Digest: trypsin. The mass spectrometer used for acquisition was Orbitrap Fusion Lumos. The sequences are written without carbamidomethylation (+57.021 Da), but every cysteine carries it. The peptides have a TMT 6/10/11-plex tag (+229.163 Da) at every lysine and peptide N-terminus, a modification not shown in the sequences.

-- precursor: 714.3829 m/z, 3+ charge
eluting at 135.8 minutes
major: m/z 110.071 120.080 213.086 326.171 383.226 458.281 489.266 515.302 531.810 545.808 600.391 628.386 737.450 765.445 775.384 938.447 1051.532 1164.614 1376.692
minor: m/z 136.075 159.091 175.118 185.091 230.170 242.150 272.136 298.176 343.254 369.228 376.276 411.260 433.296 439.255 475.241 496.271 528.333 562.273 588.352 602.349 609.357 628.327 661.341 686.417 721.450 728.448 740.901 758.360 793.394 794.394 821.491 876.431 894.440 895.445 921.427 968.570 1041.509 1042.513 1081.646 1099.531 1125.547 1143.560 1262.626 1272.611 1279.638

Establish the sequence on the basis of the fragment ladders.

Since the precursor at m/z 714.3829 has charge 3+, its neutral mass is 2140.127 Da.

From the C-terminus, the y series, with water plus one proton (19.018) as its origin:
y1 175.118: +156.100 = R
y3 475.241: +300.123 = a gap (could be H + Y, or N + W, in either order)
y4 562.273: +87.032 = S
y5 661.341: +99.068 = V
y6 775.384: +114.043 = N
y7 938.447: +163.063 = Y
y8 1051.532: +113.085 = L/I
y9 1164.614: +113.082 = L/I
y10 1279.638: +115.024 = D
y11 1376.692: +97.054 = P
Delta (MH+ - last y): 764.44 = an unread stretch

Start at 1.007 (a proton) and follow the b series from the N-terminus:
b1 343.254: +342.247 = L/I with the terminal +229.16
b2 458.281: +115.027 = D
b3 515.302: +57.021 = G
b4 628.386: +113.084 = L/I
b5 765.445: +137.059 = H

Result: LDGLHPDLLYNVS[300.123]R, incomplete where a mass is shown. Mass does not tell L from I, so L stands for either.

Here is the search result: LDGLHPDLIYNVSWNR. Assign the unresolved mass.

Gap 300.123 -> WN (300.122)
Calculated mass 2140.127 Da; observed 2140.127 Da.

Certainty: near certain
Peak labels:
110.071 → immonium H
136.075 → immonium Y
159.091 → immonium W
175.118 → y1+
185.091 → internal PD-CO
213.086 → internal PD
230.170 → whole tag
272.136 → y2-NH3+
326.171 → internal PDL
343.254 → b1+
383.226 → b5++
439.255 → internal PDLI
458.281 → b2+
475.241 → y3+
489.266 → b7++
515.302 → b3+
545.808 → b8++
562.273 → y4+
600.391 → a4+
602.349 → b9++
628.386 → b4+
661.341 → y5+
737.450 → a5+
740.901 → b11++
758.360 → y6-NH3+
765.445 → b5+
775.384 → y6+
921.427 → y7-NH3+
938.447 → y7+
1051.532 → y8+
1164.614 → y9+
1262.626 → y10-NH3+
1279.638 → y10+
1376.692 → y11+